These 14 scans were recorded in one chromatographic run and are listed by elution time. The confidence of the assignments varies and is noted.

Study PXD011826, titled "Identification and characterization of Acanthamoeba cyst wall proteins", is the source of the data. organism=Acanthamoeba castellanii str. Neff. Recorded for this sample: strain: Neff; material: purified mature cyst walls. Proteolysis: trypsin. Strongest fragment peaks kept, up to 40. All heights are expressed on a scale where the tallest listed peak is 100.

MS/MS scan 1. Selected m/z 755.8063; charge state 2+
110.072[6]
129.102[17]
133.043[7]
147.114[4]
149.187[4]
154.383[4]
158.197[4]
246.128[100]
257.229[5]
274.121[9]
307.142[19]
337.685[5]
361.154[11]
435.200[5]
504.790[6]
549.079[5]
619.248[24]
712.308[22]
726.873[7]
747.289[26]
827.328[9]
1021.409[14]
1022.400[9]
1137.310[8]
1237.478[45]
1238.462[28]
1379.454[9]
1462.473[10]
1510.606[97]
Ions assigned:
147.114,y1
307.142,y2
435.200,y3
712.308,y5
827.328,y6
1237.478,y10
619.248,y10²⁺
274.121,b2
129.102,y1-H2O
133.043,a1
246.128,a2
747.289,precursor-NH3²⁺
1510.606,precursor
110.072,imm. H
Candidate: C[Carbamidomethyl]IGESHDYNQC[Carbamidomethyl]K
Conf.: 99%
Modifications: carbamidomethylation on C1 and carbamidomethylation on C11
Mass error: +0.3 ppm
Species: Acanthamoeba castellanii
Residues whose order the peaks leave open: C1-I2, G3-H6, Y8-N9

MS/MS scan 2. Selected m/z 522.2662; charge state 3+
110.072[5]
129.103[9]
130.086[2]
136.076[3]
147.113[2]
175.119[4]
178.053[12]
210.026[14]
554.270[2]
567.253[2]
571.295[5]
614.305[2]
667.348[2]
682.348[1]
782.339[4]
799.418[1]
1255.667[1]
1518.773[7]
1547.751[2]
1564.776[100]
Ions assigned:
175.119,y1
782.339,y8
571.295,b4
614.305,b12²⁺
554.270,b4-NH3
667.348,b5-NH3
1564.776,precursor
136.076,imm. Y
Candidate: RREEIVSEGGGGYR
Conf.: 90%
Modifications: none
Mass error: +0.9 ppm
Species: Acanthamoeba castellanii
Residues whose order the peaks leave open: R1-E4, I5-V6, S7-G12

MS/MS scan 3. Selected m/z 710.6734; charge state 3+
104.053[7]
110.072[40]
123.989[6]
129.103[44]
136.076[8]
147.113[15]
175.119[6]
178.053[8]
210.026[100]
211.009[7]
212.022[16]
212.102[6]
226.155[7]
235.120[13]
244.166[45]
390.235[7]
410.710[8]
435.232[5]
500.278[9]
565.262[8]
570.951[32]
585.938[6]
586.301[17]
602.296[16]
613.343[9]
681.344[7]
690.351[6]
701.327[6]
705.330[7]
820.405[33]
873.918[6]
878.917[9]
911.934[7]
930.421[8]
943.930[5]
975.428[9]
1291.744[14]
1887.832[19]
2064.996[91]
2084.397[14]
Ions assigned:
147.113,y1
244.166,y2
586.301,y5
820.405,y7
410.710,y7²⁺
975.428,b8
943.930,b16²⁺
129.103,y1-H2O
226.155,y2-H2O
104.053,imm. M
110.072,imm. H
Candidate: MESNRPLM[Oxidation]PTHPHPNMPK
Conf.: 65%
Other possibilities: M[Oxidation]ESNRPLMPTHPHPNMPK (20%)
The peaks do not settle the modification site.
Species: Acanthamoeba castellanii

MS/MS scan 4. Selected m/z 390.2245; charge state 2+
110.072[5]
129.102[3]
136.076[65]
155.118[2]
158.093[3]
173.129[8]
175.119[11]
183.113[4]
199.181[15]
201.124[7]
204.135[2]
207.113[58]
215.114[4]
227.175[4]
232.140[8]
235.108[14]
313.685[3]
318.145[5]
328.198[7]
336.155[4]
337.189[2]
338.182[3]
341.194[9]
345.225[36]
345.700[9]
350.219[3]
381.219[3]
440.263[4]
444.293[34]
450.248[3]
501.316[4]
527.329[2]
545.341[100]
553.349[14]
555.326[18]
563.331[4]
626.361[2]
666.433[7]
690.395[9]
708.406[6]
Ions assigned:
175.119,y1
232.140,y2
345.225,y3
444.293,y4
545.341,y5
708.406,y6
235.108,b2
336.155,b3
158.093,y1-NH3
215.114,y2-NH3
328.198,y3-NH3
527.329,y5-H2O
690.395,y6-H2O
345.700,y6-H2O²⁺
318.145,b3-H2O
207.113,a2
381.219,precursor-H2O²⁺
173.129,internal TV-CO
183.113,internal TV-H2O
201.124,internal TV
136.076,imm. Y
Candidate: AYTVIGR
Conf.: 99%
Modifications: none
Mass error: +0.9 ppm
Species: Acanthamoeba castellanii
Residues whose order the peaks leave open: none

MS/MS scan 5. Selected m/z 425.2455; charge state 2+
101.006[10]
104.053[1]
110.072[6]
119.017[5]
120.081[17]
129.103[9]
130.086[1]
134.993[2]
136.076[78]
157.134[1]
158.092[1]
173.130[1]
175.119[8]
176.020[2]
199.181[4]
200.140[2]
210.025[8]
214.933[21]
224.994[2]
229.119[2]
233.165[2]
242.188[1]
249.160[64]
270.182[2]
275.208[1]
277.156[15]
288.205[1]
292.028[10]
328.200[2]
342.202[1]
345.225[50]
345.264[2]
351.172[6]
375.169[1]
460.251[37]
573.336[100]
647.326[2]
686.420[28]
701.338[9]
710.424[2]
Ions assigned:
175.119,y1
345.225,y3
460.251,y4
573.336,y5
686.420,y6
277.156,b2
158.092,y1-NH3
328.200,y3-NH3
249.160,a2
229.119,internal ID
342.202,internal LID
136.076,imm. Y
Candidate: YLIDLGR
Conf.: 98%
Modifications: none
Mass error: +1.0 ppm
Species: Acanthamoeba castellanii
Residues whose order the peaks leave open: L5-G6

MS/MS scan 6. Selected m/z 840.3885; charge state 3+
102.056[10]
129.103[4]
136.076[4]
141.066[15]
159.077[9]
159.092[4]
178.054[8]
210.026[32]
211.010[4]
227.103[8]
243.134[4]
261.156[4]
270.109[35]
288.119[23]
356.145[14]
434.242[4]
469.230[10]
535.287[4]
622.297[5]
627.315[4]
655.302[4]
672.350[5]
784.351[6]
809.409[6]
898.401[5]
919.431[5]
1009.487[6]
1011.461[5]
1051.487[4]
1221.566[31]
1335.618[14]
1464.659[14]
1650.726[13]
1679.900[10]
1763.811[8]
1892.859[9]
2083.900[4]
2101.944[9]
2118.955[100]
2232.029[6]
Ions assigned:
434.242,y3
535.287,y4
672.350,y5
809.409,y6
1009.487,y8
1221.566,y10
1335.618,y11
1464.659,y12
1650.726,y13
1763.811,y14
1892.859,y15
1011.461,y16²⁺
2118.955,y17
2232.029,y18
159.077,b2
288.119,b3
129.103,y1-H2O
2101.944,y17-NH3
1051.487,y17-NH3²⁺
141.066,b2-H2O
270.109,b3-H2O
227.103,internal PE
243.134,internal EL
356.145,internal PEE
469.230,internal ELPE
784.351,internal PEELWE
102.056,imm. E
159.092,imm. W
Candidate: GTELPEELWENPDAEHHTWTK
Conf.: 99%
Modifications: none
Mass error: +1.4 ppm
Species: Acanthamoeba castellanii
Residues whose order the peaks leave open: G1-T2, P12-D13, A14-E15, W19-K21

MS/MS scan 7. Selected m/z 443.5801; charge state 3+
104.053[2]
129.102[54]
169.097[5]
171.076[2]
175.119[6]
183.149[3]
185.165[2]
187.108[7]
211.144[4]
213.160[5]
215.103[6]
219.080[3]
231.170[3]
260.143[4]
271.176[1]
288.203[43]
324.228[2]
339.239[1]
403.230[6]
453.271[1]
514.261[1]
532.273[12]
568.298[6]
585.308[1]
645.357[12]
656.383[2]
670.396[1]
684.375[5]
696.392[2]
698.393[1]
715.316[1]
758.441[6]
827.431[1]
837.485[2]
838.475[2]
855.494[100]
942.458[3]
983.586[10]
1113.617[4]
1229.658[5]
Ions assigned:
175.119,y1
288.203,y2
403.230,y3
532.273,y4
645.357,y5
758.441,y6
855.494,y7
983.586,y8
1229.658,y10
215.103,b2
684.375,b6
271.176,y2-NH3
514.261,y4-H2O
837.485,y7-H2O
838.475,y7-NH3
187.108,a2
656.383,a6
183.149,internal PL-CO
211.144,internal PL
260.143,internal MK
324.228,internal PLL
339.239,internal KPL
453.271,internal PLLE
568.298,internal PLLED
104.053,imm. M
Candidate: VDMKPLLEDIR
Conf.: 99%
Modifications: none
Mass error: +1.1 ppm
Species: Acanthamoeba castellanii
Residues whose order the peaks leave open: none

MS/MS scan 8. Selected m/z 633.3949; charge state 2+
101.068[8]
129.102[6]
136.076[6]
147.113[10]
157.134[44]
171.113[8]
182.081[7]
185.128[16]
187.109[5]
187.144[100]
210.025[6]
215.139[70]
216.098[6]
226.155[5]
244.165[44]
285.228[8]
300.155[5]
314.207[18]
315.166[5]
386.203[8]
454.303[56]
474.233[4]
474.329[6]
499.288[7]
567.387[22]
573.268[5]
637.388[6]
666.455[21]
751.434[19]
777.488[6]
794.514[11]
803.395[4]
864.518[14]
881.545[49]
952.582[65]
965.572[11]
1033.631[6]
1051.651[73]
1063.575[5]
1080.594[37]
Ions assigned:
147.113,y1
244.165,y2
454.303,y4
567.387,y5
666.455,y6
794.514,y7
881.545,y8
952.582,y9
1051.651,y10
215.139,b2
314.207,b3
129.102,y1-H2O
226.155,y2-H2O
777.488,y7-NH3
864.518,y8-NH3
1033.631,y10-H2O
187.144,a2
171.113,internal VA
216.098,internal SQ
315.166,internal SQV
386.203,internal VASQ
Candidate: TIVASQVLPLPK
Conf.: 99%
Modifications: none
Mass error: -0.2 ppm
Species: Acanthamoeba castellanii
Residues whose order the peaks leave open: T1-I2, P9-L10
Apparently also in the isolation window: ALDTLNYTLIK, 2+, precursor 632.86. Ions: b2 185.128, b3 300.155, y4 474.329, y5 637.388, y6 751.434, y8 965.572, y9 1080.594

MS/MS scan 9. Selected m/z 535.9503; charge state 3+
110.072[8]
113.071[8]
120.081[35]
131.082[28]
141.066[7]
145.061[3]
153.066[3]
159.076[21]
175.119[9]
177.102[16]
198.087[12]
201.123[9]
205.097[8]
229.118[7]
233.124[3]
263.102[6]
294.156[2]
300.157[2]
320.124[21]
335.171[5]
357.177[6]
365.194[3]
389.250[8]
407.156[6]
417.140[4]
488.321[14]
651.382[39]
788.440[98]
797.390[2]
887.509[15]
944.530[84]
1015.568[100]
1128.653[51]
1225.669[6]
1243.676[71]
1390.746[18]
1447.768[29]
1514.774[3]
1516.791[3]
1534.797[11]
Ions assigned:
175.119,y1
389.250,y3
488.321,y4
651.382,y5
788.440,y6
887.509,y7
944.530,y8
1015.568,y9
1128.653,y10
1243.676,y11
1390.746,y12
1447.768,y13
1534.797,y14
159.076,b2
1225.669,y11-H2O
1516.791,y14-H2O
141.066,b2-H2O
198.087,b3-H2O
131.082,a2
145.061,internal SG
177.102,internal GF-CO
201.123,internal VT
205.097,internal GF
229.118,internal DL
263.102,internal FD
294.156,internal GVH
300.157,internal DLA
320.124,internal GFD
357.177,internal DLAG
365.194,internal AGVH
407.156,internal SGFD
110.072,imm. H
120.081,imm. F
Candidate: ASGFDLAGVHYVTLR
Conf.: 99%
Modifications: none
Mass error: -1.3 ppm
Species: Acanthamoeba castellanii
Residues whose order the peaks leave open: T13-L14

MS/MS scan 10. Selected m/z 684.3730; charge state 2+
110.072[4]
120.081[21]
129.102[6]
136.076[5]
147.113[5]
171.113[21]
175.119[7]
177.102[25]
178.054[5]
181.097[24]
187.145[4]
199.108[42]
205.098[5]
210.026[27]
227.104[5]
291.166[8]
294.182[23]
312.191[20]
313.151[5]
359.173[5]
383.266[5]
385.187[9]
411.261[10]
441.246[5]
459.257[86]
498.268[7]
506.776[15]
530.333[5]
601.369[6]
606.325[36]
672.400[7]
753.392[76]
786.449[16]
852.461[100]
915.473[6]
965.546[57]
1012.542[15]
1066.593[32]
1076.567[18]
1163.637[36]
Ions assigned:
147.113,y1
291.166,y3
459.257,y5
606.325,y6
753.392,y7
852.461,y8
965.546,y9
1066.593,y10
1163.637,y11
205.098,b2
129.102,y1-H2O
441.246,y5-H2O
385.187,b4-H2O
498.268,b5-H2O
177.102,a2
171.113,internal PT-CO
181.097,internal PT-H2O
199.108,internal PT
294.182,internal PTI-H2O
312.191,internal PTI
313.151,internal PAGS
411.261,internal PTIV
120.081,imm. F
Candidate: GFPTIVFFPAGSK
Conf.: 99%
Modifications: none
Mass error: +2.1 ppm
Species: Acanthamoeba castellanii
Residues whose order the peaks leave open: G1-F2, P9-A10, G11-S12

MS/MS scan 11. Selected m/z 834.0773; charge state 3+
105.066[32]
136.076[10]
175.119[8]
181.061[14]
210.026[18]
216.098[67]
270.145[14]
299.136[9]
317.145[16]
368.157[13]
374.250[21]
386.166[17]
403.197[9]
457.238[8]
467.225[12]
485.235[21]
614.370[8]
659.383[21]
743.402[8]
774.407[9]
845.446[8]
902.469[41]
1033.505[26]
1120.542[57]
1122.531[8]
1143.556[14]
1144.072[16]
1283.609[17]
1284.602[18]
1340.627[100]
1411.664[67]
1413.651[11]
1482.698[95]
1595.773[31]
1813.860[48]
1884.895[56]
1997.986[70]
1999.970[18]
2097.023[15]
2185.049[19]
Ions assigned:
175.119,y1
374.250,y3
659.383,y6
845.446,y8
902.469,y9
1033.505,y10
1120.542,y11
1283.609,y12
1340.627,y13
1411.664,y14
1482.698,y15
1595.773,y16
1813.860,y18
1884.895,y19
1997.986,y20
216.098,b2
317.145,b3
774.407,b8
299.136,b3-H2O
386.166,b4-H2O
485.235,b5-H2O
136.076,imm. Y
1284.602,y12 M+1
Candidate: SQTSVIASMIAAGYSMGADAVDKAR
Conf.: 99%
Modifications: none
Mass error: +0.1 ppm
Species: Acanthamoeba castellanii
Residues whose order the peaks leave open: S1-Q2, S4-V5, A18-D19, A20-D22, K23-A24

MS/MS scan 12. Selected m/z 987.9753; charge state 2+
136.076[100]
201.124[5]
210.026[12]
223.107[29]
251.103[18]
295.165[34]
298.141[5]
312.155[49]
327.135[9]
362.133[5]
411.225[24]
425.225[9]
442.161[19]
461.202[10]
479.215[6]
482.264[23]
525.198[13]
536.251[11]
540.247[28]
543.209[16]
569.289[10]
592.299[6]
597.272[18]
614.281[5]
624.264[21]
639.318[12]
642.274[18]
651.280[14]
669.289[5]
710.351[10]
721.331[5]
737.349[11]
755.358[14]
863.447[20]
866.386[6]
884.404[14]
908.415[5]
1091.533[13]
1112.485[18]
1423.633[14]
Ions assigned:
295.165,y2
863.447,y8
1091.533,y10
327.135,b2
442.161,b3
543.209,b4
642.274,b5
755.358,b6
884.404,b7
1112.485,b9
1423.633,b12
525.198,b4-H2O
624.264,b5-H2O
737.349,b6-H2O
866.386,b7-H2O
614.281,a5
201.124,internal TV
223.107,internal SY-CO
251.103,internal SY
312.155,internal PVD
411.225,internal PVDV
479.215,internal YDTV
540.247,internal PMPVD
569.289,internal PVDVAS
639.318,internal PMPVDV
136.076,imm. Y
Candidate: YYDTVIEPMPVDVASYL
Conf.: 99%
Modifications: none
Mass error: +1.4 ppm
Species: Acanthamoeba castellanii
Residues whose order the peaks leave open: P8-M9, P10-D12, V13-S15, Y16-L17

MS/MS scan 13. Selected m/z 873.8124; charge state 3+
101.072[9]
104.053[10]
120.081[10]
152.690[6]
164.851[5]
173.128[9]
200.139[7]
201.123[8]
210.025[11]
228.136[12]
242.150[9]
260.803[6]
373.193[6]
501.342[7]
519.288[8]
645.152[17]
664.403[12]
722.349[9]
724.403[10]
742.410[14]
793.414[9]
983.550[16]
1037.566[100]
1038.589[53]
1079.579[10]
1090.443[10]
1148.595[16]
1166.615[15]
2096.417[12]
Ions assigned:
501.342,y5
664.403,y6
1037.566,y9
519.288,y9²⁺
201.123,b2
742.410,b8
983.550,b10
1148.595,y10-NH3
724.403,b8-H2O
173.128,a2
200.139,internal LN-CO
228.136,internal LN
242.150,internal LQ
373.193,internal LQM
101.072,imm. Q
104.053,imm. M
120.081,imm. F
Candidate: VTASQAALLQMLNIQPFEYALAVK
Conf.: 90%
Modifications: none
Mass error: +0.4 ppm
Species: Acanthamoeba castellanii
Residues whose order the peaks leave open: V1-T2, A3-L8, L9-Q10, M11-Q15, P16-E18, A20-K24

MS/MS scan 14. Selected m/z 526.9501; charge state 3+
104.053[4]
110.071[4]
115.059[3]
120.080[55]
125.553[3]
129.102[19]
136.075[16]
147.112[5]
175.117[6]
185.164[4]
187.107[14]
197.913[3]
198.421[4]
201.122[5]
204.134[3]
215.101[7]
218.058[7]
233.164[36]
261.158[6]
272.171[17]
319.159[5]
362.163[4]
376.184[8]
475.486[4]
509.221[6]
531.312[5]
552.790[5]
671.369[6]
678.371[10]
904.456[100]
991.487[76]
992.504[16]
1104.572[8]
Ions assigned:
175.117,y1
272.171,y2
678.371,y5
904.456,y7
991.487,y8
1104.572,y9
552.790,y9²⁺
261.158,b2
376.184,b3
233.164,a2
187.107,internal DV-CO
201.122,internal IS
215.101,internal DV
104.053,imm. M
120.080,imm. F
Candidate: LFDVISPEMFKPR
Conf.: 99%
Modifications: none
Mass error: +0.6 ppm
Species: Acanthamoeba castellanii
Residues whose order the peaks leave open: L1-F2, P7-E8, M9-K11